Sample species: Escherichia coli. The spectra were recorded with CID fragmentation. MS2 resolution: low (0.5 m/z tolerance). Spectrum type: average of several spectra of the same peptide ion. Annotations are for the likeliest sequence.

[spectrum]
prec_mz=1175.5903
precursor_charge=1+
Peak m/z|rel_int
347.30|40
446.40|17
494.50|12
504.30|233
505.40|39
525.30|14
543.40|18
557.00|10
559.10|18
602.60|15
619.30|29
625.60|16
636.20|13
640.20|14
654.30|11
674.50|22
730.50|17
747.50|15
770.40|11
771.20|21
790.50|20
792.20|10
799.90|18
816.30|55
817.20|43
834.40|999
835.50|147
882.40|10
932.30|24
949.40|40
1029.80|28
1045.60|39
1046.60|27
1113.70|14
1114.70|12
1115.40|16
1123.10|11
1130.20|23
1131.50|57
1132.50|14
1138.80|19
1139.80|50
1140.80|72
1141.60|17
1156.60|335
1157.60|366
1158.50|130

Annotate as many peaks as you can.
504.30 y(4), 505.40 y(4)+i, 619.30 y(5), 834.40 y(7), 835.50 y(7)+i, 949.40 y(8), 1157.60 prec-18

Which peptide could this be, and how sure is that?
LIDSQDVETR [99%]

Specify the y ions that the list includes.
y4, y5, y7 and y8.

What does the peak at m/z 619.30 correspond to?
m/z 619.30 is labelled y(5), which refers to the last 5 residues (DVETR), charge 1+.